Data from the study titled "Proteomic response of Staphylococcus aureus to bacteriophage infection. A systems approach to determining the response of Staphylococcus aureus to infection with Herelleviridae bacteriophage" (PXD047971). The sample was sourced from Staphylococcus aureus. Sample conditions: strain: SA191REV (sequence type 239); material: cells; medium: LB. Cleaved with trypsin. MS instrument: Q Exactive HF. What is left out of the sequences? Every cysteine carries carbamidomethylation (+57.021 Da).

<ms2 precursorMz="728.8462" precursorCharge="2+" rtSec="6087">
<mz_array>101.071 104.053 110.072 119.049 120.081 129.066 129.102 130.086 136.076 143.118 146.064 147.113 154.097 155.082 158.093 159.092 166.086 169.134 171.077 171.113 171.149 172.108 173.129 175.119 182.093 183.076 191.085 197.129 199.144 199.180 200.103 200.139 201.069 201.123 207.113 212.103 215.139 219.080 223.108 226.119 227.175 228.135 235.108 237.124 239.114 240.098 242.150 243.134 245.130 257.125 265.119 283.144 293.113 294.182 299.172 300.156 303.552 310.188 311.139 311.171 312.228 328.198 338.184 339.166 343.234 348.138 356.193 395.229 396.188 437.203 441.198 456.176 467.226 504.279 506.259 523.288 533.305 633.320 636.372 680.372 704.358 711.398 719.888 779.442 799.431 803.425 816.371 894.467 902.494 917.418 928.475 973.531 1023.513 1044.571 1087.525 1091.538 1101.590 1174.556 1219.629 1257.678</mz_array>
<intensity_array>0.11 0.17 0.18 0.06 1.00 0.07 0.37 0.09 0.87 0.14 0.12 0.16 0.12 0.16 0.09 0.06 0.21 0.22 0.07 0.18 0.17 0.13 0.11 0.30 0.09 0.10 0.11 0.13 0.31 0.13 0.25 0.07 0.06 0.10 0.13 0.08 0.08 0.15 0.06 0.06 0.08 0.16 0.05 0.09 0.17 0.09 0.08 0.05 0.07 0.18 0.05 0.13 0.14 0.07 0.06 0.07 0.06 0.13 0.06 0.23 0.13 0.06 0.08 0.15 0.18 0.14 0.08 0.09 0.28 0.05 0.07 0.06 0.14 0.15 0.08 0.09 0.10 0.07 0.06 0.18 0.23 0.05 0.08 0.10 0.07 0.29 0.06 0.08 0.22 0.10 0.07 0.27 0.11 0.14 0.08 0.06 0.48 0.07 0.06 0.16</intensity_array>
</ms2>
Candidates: {"MSFYEYIQTFK": 0.99}
Modifications: none | Molecular formula: C70H97N13O19S | Precursor error: +2.3 ppm | Stretches of unproven order: M1-S2
Labelled peaks:
ion	m/z
Q immonium	101.07
M immonium	104.05
F immonium	120.08
y1-18	129.10
y1-17	130.09
Y immonium	136.08
y1	147.11
a2	191.09
b2-18	201.07
b2	219.08
y2	294.18
b3-18	348.14
y3	395.23
internal-YEY	456.18
y4-17	506.26
y4	523.29
y5	636.37
y6	799.43
y7	928.48
y8	1091.54
Looks chimeric with: QAGVGAAVVAELSER/2 at m/z 728.89, with y1 175.12, b2 200.10, b3 257.13, b4 356.19, y4 504.28, y5 633.32, y6 704.36, y7 803.43, y8 902.49, y9 973.53, y10 1044.57, y11 1101.59, y13 1257.68